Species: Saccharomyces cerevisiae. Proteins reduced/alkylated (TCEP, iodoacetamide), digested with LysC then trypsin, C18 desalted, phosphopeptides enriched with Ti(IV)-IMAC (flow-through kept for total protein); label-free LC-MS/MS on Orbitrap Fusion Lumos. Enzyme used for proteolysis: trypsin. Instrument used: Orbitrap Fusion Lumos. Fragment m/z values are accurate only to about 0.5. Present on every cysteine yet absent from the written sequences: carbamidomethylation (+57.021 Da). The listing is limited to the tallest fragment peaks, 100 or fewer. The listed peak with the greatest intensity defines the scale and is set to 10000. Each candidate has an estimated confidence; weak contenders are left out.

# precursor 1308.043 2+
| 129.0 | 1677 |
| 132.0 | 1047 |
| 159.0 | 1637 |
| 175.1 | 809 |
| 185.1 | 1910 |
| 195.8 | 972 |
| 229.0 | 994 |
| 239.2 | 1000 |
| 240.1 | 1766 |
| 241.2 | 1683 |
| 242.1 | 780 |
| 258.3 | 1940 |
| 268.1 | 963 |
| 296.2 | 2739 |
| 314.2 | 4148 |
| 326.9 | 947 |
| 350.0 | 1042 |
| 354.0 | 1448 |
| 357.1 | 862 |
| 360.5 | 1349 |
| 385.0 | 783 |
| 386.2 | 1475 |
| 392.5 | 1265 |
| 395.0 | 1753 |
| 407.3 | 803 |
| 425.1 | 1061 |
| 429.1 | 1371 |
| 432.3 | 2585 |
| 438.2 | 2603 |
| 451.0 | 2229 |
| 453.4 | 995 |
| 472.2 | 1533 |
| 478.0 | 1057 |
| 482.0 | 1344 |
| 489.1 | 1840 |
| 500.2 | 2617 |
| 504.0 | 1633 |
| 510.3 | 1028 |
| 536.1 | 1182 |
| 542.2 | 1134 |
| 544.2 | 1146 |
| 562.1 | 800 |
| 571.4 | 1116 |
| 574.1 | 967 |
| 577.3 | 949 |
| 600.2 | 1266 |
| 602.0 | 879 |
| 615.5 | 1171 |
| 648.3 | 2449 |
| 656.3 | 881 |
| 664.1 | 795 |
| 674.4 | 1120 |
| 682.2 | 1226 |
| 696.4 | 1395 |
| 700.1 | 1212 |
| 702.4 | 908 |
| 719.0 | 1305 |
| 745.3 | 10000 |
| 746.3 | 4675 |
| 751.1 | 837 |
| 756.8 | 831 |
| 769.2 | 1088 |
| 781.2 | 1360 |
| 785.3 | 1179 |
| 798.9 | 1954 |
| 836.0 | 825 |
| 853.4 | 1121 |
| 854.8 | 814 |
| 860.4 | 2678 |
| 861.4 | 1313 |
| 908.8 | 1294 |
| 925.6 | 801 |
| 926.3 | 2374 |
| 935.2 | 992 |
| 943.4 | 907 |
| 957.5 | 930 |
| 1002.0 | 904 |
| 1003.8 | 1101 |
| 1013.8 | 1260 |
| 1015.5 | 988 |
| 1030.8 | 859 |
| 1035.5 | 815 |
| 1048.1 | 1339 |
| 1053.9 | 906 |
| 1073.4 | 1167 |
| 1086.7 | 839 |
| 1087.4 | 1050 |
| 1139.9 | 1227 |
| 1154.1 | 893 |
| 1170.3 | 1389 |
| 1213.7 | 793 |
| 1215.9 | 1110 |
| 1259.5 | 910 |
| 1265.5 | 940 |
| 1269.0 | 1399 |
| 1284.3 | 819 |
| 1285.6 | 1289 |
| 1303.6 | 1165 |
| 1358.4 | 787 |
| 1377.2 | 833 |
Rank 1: QKES(+79.97)EDEDEDDEIIDPSEWVK 99%
Mods: phosphorylation on S4; Molecular formula: C106H160N25O50P; Calculated monoisotopic mass: 2614.0483 Da; Bond coverage: 9 of 20; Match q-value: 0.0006; From protein: Maintenance of telomere capping protein 1 (MTC1, P47018); Residues: 433-453; Organism: Saccharomyces cerevisiae; Observed mass: 2614.071 Da; Order not fixed by the main ion series: Q1-E3, S4-E5, D6-E7, D8-E9, D10-E12, S17-E18, W19-K21
Ion assignments: 159.0 [imm W]; 229.0 [a2 or y2-NH3]; 239.2 [b2-H2O]; 240.1 [b2-NH3]; 386.2 [b3]; 432.3 [y3]; 536.1 [b4-NH3]; 544.2 [y4-NH3]; 648.3 [y5]; 664.1 [b5-H2O]; 682.2 [b5]; 745.3 [y6]; 746.3 [y6 iso1]; 769.2 [a6]; 860.4 [y7]; 861.4 [y7 iso1]; 926.3 [b7]; 943.4 [b8-H3PO4]; 1086.7 [y9]; 1170.3 [b9]